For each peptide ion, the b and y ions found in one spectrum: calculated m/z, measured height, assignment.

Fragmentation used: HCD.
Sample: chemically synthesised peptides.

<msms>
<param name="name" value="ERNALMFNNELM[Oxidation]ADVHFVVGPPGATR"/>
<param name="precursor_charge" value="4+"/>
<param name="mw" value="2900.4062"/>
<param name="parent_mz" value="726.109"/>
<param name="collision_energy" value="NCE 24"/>
<mz>175.119 299.669 328.180 377.714 431.716 471.231 501.278 545.759 561.628 569.312 584.315 598.331 610.280 618.846 642.656 655.352 666.822 676.359 680.670 711.878 715.356 716.672 729.693 740.340 754.421 773.373 785.396 841.938 853.489 862.424 906.459 963.481 976.467 1000.557 1020.502 1074.504 1090.510 1094.036 1152.549 1219.552</mz>
<intensity>13 25 7 4 5 12 25 18 16 11 51 33 48 17 7 62 6 14 6 56 86 4 8 5 45 5 100 91 15 37 27 21 27 13 14 11 9 10 7 13</intensity>
<assignment>"y_1" "y_6++" "y_7++" "y_8++" "b_7++" "b_4" "y_5" "b_9++" "y_16+++" "y_11++" "b_5" "y_6" "b_10++" "y_12++" "y_18+++" "y_7" "b_11++" "y_13++" "y_19+++" "y_14++" "b_6" "b_18+++" "y_20+++" "b_12++" "y_8" "y_21+++" "y_15++" "y_16++" "y_9" "b_7" "y_17++" "y_18++" "b_8" "y_10" "y_19++" "b_18++" "b_9" "y_20++" "b_20++" "b_10"</assignment>
</msms>

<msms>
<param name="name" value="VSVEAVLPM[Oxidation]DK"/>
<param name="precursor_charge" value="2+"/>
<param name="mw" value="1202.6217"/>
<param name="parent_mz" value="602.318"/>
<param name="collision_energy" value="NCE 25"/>
<mz>147.113 187.108 262.140 286.176 310.160 359.694 409.175 415.219 459.734 486.256 506.228 509.268 552.784 585.324 619.312 698.408 718.380 789.417 795.461 918.460 942.496 1017.529 1057.523 1104.561</mz>
<intensity>1 26 2 7 1 1 2 16 3 21 100 20 2 13 59 8 48 60 1 50 1 15 1 11</intensity>
<assignment>"y_1" "b_2" "y_2" "b_3" "y_5++" "y_6++" "y_3" "b_4" "y_8++" "b_5" "y_4" "y_9++" "y_10++" "b_6" "y_5" "b_7" "y_6" "y_7" "b_8" "y_8" "b_9" "y_9" "b_10" "y_10"</assignment>
</msms>

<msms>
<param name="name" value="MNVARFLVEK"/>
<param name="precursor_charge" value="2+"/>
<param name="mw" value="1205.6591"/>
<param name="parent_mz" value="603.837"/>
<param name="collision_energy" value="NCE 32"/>
<mz>147.113 246.091 276.155 345.159 360.187 375.224 416.196 416.729 431.761 466.263 481.295 488.308 530.784 538.317 572.297 635.376 719.366 791.477 832.450 862.515 931.518 961.583 1060.561 1075.626</mz>
<intensity>99 68 59 14 8 24 2 7 2 2 11 5 2 28 15 6 17 8 63 34 100 28 73 20</intensity>
<assignment>"y_1" "b_2" "y_2" "b_3" "b_6++" "y_3" "b_4" "b_7++" "y_7++" "b_8++" "y_8++" "y_4" "b_9++" "y_9++" "b_5" "y_5" "b_6" "y_6" "b_7" "y_7" "b_8" "y_8" "b_9" "y_9"</assignment>
</msms>

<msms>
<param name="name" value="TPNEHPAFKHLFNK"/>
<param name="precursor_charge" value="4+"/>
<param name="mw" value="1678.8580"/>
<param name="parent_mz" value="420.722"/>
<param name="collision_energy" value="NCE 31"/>
<mz>147.113 199.108 261.156 261.158 290.130 313.151 329.687 367.878 393.735 408.224 413.565 442.193 456.579 467.269 494.593 502.787 526.944 551.314 579.252 619.843 658.367 684.365 741.386 786.462 933.531 1004.568 1101.620</mz>
<intensity>53 15 63 63 5 6 71 98 7 65 7 13 2 25 42 35 69 100 11 31 53 9 30 12 18 12 30</intensity>
<assignment>"y_1" "b_2" "y_2" "y_4++" "b_5++" "b_3" "y_5++" "y_9+++" "y_6++" "y_3" "y_10+++" "b_4" "y_11+++" "y_7++" "y_12+++" "y_8++" "y_13+++" "y_9++" "b_5" "y_10++" "y_5" "y_11++" "y_12++" "y_6" "y_7" "y_8" "y_9"</assignment>
</msms>

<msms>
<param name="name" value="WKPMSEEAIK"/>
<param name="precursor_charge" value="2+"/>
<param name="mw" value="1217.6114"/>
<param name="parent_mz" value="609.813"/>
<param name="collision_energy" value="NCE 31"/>
<mz>147.113 260.197 315.182 331.234 452.726 460.277 516.773 589.319 676.351 759.349 807.392 904.444 1032.539</mz>
<intensity>6 2 11 3 8 3 6 1 6 1 4 100 2</intensity>
<assignment>"y_1" "y_2" "b_2" "y_3" "y_8++" "y_4" "y_9++" "y_5" "y_6" "b_6" "y_7" "y_8" "y_9"</assignment>
</msms>

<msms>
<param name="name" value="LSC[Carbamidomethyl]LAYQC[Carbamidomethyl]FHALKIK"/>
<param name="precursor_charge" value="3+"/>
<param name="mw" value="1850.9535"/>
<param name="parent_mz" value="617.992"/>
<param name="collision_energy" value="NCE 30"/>
<mz>147.113 201.123 260.197 355.240 361.154 388.292 474.238 501.376 508.789 545.275 572.413 572.818 654.350 689.869 709.472 746.411 826.426 856.540 869.942 1016.571 1144.630 1307.693 1378.730</mz>
<intensity>22 26 15 4 23 12 2 6 8 8 9 13 52 100 11 51 47 5 47 16 12 8 3</intensity>
<assignment>"y_1" "b_2" "y_2" "y_6++" "b_3" "y_3" "b_4" "y_4" "y_8++" "b_5" "y_5" "y_9++" "y_10++" "y_11++" "y_6" "y_12++" "y_13++" "y_7" "y_14++" "y_8" "y_9" "y_10" "y_11"</assignment>
</msms>

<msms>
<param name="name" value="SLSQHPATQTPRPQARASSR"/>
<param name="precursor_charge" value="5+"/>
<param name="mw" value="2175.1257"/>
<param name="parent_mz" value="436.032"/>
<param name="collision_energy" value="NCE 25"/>
<mz>175.119 201.123 409.562 416.214 475.738 485.931 509.610 541.961 587.647 812.437</mz>
<intensity>1 15 1 1 1 4 5 100 22 1</intensity>
<assignment>"y_1" "b_2" "y_11+++" "b_4" "b_9++" "y_13+++" "y_14+++" "y_15+++" "y_16+++" "y_15++"</assignment>
</msms>

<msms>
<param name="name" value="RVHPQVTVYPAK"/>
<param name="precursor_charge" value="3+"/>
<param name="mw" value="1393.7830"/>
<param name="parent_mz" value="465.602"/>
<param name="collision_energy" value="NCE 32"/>
<mz>147.113 197.121 218.150 245.648 256.177 309.677 315.203 359.211 393.236 409.735 459.269 478.266 490.288 501.785 540.801 577.334 618.347 678.382 717.415 777.451 818.463 905.509 917.532 1002.562 1080.595</mz>
<intensity>27 4 9 3 6 38 61 14 100 29 17 22 3 21 6 5 8 19 3 23 5 7 12 2 6</intensity>
<assignment>"y_1" "b_3++" "y_2" "b_4++" "b_2" "b_5++" "y_3" "b_6++" "b_3" "b_7++" "b_8++" "y_4" "b_4" "y_9++" "b_9++" "y_5" "b_5" "y_6" "b_6" "y_7" "b_7" "y_8" "b_8" "y_9" "b_9"</assignment>
</msms>